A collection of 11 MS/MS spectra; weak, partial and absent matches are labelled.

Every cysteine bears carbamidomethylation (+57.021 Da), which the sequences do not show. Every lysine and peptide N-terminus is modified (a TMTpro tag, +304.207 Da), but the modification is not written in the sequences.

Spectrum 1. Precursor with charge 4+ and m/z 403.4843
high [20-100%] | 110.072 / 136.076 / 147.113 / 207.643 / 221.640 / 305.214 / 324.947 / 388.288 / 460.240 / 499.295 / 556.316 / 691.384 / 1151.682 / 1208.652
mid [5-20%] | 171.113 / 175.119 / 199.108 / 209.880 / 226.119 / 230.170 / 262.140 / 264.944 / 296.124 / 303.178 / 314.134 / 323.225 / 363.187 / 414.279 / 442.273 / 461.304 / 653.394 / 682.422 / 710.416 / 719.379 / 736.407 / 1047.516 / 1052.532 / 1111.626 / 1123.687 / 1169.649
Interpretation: none found

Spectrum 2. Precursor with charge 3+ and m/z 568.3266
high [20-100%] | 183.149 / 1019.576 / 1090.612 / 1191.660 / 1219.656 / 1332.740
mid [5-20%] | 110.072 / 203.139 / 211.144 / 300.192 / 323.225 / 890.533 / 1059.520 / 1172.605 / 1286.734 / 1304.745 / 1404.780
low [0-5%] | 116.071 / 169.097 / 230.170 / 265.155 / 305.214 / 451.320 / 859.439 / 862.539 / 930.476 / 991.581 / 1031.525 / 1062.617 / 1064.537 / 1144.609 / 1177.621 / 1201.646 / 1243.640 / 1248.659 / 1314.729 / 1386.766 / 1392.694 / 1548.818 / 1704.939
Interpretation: unassigned

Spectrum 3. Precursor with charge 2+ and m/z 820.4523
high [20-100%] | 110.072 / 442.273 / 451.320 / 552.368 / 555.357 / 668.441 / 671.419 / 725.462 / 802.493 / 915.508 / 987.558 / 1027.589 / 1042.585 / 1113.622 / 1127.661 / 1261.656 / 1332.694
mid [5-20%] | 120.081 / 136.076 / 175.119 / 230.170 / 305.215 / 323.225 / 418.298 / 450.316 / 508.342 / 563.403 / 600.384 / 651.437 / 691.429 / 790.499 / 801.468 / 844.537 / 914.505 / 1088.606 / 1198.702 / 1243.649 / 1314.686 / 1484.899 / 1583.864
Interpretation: unknown

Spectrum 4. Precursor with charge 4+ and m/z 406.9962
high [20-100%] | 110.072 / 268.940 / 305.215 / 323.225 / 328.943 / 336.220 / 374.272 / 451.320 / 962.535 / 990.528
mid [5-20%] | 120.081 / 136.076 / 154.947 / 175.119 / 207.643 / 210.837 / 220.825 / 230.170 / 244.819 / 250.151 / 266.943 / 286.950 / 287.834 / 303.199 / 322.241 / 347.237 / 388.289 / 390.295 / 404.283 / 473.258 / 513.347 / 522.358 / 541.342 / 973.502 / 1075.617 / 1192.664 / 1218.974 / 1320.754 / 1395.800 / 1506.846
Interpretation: unidentified

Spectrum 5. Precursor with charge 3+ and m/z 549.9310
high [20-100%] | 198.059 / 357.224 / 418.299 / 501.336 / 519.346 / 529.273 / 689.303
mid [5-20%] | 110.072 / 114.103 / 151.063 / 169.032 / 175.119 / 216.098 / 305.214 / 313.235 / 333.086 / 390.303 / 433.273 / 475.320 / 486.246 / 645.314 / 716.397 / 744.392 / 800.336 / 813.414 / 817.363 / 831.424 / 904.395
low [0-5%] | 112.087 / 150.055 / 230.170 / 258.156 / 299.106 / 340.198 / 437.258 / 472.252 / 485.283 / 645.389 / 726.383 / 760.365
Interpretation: no peptide assigned

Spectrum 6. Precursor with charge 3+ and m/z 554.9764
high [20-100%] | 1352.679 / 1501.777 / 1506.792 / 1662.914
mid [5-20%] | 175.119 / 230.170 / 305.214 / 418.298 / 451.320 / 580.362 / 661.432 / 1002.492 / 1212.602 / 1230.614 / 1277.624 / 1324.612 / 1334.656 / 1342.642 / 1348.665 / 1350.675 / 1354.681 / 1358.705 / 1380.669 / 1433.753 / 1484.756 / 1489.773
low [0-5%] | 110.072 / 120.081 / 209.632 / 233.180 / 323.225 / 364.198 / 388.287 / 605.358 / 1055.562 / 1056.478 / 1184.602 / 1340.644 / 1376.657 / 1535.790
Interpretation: not identified

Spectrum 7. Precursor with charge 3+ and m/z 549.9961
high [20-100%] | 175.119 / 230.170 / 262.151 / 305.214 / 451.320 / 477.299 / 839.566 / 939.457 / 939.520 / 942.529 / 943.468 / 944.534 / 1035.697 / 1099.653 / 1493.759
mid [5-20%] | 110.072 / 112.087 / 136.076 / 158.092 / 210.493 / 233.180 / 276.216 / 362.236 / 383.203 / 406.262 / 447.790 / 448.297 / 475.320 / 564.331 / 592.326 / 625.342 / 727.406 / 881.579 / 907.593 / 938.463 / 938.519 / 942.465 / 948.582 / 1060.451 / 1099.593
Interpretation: unassigned

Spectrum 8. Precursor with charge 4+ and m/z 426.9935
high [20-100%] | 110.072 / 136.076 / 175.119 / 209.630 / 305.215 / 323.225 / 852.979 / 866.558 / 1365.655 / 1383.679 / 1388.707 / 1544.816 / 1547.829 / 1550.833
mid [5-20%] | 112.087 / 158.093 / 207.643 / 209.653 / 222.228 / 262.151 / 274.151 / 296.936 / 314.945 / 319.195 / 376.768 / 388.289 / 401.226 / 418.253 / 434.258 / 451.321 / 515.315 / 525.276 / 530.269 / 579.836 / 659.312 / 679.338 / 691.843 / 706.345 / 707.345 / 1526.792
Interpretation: EKYEESRR
Match probability: 0.95
Precursor error: -0.2 ppm; Backbone bonds with an ion: 6 of 7
Fragment assignments: imm(R-NH3) = 112.087; imm(Y) = 136.076; y1-NH3 = 158.093; y1 = 175.119; y3(2+) = 209.630; y4(2+) = 274.151; intact tag = 305.215; y3-NH3 = 401.226; y3 = 418.253; b1 = 434.258; b3(2+) = 515.315; y4-NH3 = 530.269; b4(2+) = 579.836; y5-NH3 = 659.312; parent(2+) = 852.979; b2 = 866.558

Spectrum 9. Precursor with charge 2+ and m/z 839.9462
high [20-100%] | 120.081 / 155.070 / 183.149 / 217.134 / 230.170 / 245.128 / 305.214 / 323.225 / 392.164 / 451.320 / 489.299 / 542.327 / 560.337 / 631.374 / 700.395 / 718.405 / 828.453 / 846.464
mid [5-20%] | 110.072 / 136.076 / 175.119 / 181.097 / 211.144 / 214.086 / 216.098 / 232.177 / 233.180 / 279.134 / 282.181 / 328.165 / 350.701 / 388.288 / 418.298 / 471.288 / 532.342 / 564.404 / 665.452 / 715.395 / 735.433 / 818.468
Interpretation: not identified

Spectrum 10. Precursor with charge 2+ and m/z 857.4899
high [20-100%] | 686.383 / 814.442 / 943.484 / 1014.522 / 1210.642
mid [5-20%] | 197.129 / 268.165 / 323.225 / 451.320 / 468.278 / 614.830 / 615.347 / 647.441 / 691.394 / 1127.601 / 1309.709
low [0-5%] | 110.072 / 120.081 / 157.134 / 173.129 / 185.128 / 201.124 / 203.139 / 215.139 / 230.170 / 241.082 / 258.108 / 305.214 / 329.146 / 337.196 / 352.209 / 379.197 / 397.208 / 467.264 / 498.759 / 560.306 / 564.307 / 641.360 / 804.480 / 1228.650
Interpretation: YFAQEALTVLALA
Match probability: 0.99
Precursor error: -1.2 ppm; Backbone bonds with an ion: 9 of 12
Fragment assignments: imm(F) = 120.081; TV-CO internal = 173.129; y2-H2O = 185.128; LT-H2O internal = 197.129; TV internal = 201.124; y2 = 203.139; LT internal = 215.139; QE internal = 258.108; intact tag = 305.214; AQE internal = 329.146; b1 = 468.278; b2 = 615.347; b3 = 686.383; b4 = 814.442; b5 = 943.484; b6 = 1014.522; b7 = 1127.601; b8-H2O = 1210.642; b8 = 1228.650; b9-H2O = 1309.709

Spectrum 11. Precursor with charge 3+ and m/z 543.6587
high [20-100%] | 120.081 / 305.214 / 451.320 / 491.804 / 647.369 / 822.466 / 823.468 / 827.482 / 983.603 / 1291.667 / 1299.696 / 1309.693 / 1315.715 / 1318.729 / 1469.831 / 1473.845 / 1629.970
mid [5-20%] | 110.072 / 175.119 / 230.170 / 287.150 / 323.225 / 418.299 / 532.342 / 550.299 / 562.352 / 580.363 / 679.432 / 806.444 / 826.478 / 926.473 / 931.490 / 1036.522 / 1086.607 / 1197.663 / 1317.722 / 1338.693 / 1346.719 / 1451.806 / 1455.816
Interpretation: LNDFRVEK
Match probability: 0.95
Precursor error: -0.0 ppm; Backbone bonds with an ion: 6 of 7
Fragment assignments: imm(F) = 120.081; intact tag = 305.214; b1 = 418.299; y1 = 451.320; y5(2+) = 491.804; b2 = 532.342; y2-H2O = 562.352; y2 = 580.363; b3 = 647.369; y3 = 679.432

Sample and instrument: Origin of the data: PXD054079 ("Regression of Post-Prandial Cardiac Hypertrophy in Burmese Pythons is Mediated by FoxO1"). Sample: Python bivittatus. Cleavage enzyme: trypsin. Measurements were performed with Q Exactive HF-X as the instrument. Multiply charged fragments may be listed at their singly charged m/z, since the data were charge-deconvoluted.